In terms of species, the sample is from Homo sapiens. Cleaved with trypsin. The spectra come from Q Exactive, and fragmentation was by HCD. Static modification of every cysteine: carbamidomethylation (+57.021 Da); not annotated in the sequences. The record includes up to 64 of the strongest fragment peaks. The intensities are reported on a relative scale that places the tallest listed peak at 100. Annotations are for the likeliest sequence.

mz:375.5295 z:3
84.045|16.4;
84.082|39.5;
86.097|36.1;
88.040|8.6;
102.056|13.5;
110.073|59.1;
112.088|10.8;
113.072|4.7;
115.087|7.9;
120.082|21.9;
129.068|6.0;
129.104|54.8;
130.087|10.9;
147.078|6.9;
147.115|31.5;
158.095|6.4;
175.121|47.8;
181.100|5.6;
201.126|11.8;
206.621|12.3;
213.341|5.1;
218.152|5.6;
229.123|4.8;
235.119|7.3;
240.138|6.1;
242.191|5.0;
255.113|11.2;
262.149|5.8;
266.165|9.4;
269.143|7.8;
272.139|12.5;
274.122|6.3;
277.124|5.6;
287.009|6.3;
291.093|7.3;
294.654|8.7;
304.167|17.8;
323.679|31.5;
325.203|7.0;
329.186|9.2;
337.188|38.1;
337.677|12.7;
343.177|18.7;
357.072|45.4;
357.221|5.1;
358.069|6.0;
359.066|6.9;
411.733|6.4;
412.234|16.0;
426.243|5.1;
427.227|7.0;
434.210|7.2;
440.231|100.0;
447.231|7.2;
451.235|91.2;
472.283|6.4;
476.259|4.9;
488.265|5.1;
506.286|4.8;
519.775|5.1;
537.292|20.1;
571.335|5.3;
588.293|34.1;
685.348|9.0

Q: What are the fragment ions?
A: 175.12 [y1 +R]; 304.17 [y2 +E]; 451.24 [y3 +F]; 588.29 [y4 +H]; 294.65 [y4^2]; 685.35 [y5 +P]; 343.18 [y5^2]; 427.23 [y7^2 +PA]; 337.19 [y8^3 +R]; 272.14 [b2 +DR]; 440.23 [b4 +PA]; 537.29 [b5 +P]; 269.14 [b5^2]; 337.68 [b6^2 +H]; 158.10 [y1-17]; 434.21 [y3-17]; 255.11 [b2-17]; 88.04 [a1]; 412.23 [a4]; 277.12 [internal FE]; 325.20 [internal RPA]; 84.05 [E-18 immonium]; 102.06 [E immonium]; 110.07 [H immonium]; 112.09 [R-17 immonium]; 120.08 [F immonium]

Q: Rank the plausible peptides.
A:
  DRPAPHFER - 99%